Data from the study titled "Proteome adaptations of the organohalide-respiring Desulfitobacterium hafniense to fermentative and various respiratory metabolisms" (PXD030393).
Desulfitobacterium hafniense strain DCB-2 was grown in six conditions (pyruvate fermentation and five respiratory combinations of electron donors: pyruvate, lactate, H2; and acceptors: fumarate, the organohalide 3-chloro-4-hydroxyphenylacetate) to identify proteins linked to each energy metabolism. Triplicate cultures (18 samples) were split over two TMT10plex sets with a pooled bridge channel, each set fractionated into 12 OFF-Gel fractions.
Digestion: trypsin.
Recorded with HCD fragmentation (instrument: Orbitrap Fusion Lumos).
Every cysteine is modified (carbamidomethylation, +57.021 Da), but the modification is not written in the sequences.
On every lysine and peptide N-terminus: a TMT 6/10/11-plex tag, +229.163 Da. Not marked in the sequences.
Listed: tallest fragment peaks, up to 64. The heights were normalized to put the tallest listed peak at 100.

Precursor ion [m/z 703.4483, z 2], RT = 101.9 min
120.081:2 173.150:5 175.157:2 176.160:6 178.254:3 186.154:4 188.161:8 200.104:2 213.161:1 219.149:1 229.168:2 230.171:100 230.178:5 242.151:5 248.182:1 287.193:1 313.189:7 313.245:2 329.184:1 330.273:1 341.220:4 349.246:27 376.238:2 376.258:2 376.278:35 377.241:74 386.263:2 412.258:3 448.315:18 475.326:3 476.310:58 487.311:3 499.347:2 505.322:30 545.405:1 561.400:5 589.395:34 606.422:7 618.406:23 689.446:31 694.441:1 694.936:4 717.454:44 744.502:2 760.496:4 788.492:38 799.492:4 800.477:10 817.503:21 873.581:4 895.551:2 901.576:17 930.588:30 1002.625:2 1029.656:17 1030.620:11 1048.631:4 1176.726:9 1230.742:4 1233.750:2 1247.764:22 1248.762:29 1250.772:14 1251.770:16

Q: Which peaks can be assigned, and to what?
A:
m/z 376.278: y1
m/z 505.322: y2
m/z 618.406: y3
m/z 689.446: y4
m/z 817.503: y5
m/z 930.588: y6
m/z 1029.656: y7
m/z 377.241: b1
m/z 476.310: b2
m/z 589.395: b3
m/z 717.454: b4
m/z 788.492: b5
m/z 901.576: b6
m/z 1030.620: b7
m/z 487.311: y2-H2O
m/z 799.492: y5-H2O
m/z 800.477: y5-NH3
m/z 349.246: a1
m/z 448.315: a2
m/z 561.400: a3
m/z 760.496: a5
m/z 873.581: a6
m/z 1002.625: a7
m/z 694.441: p-H2O++
m/z 694.936: p-NH3++
m/z 200.104: internal QA
m/z 213.161: internal VL
m/z 242.151: internal LQ
m/z 313.189: internal LQA
m/z 341.220: internal VLQ
m/z 412.258: internal VLQA
m/z 120.081: imm(F)
m/z 230.171: tag ion

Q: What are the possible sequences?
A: FVLQAIEK
Confidence: 99%